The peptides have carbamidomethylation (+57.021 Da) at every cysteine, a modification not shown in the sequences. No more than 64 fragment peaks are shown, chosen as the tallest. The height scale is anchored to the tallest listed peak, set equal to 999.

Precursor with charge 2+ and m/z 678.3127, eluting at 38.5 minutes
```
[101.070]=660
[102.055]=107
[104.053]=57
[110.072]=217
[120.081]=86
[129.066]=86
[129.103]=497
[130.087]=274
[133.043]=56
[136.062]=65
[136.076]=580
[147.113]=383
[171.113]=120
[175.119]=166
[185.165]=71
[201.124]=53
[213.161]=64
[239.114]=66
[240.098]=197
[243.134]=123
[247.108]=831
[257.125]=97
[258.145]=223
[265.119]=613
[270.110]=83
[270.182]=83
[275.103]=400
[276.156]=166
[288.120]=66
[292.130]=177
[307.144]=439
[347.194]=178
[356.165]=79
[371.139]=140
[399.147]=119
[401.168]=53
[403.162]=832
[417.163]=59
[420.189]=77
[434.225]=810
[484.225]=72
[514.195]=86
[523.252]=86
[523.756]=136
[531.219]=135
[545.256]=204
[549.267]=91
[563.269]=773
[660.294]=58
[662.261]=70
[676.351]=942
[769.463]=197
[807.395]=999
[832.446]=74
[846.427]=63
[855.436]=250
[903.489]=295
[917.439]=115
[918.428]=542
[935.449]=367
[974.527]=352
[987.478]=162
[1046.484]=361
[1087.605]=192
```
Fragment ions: 101.070 is immonium Q; 102.055 is a_1; 104.053 is immonium M; 129.103 is y_1-H2O; 130.087 is y_1-NH3; 136.076 is immonium Y; 147.113 is y_1; 243.134 is internal IE; 257.125 is internal QQ; 258.145 is y_2-H2O; 265.119 is a_2; 270.110 is internal ESA-H2O; 275.103 is b_2-H2O; 276.156 is y_2; 288.120 is internal ESA; 292.130 is internal YQ; 347.194 is y_3; 403.162 is b_3-H2O; 417.163 is internal ESAE; 420.189 is internal YQQ; 434.225 is y_4; 523.252 is y_9-H2O²⁺; 531.219 is b_4-H2O; 545.256 is y_5-H2O; 563.269 is y_5; 662.261 is b_5-H2O; 676.351 is y_6; 807.395 is y_7; 917.439 is y_8-H2O; 918.428 is y_8-NH3; 935.449 is y_8; 1046.484 is y_9-NH3
Peptide: EYQQMIESAEK
Reliability: 99%
Next best: none in contention
Modified residues: none | Elemental formula: C57H90N14O22S | Theoretical neutral mass: 1354.6075 Da | Precursor error: +2.5 ppm | Intensity explained: 69% | Cleavages seen: 8 of 10 | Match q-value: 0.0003 | Measured neutral mass: 1354.611 Da | Residues whose order the peaks leave open: E1-Q3

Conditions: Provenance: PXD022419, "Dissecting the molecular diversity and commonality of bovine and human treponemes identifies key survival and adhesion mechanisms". The proteins had been digested by trypsin. Instrument used: Q Exactive.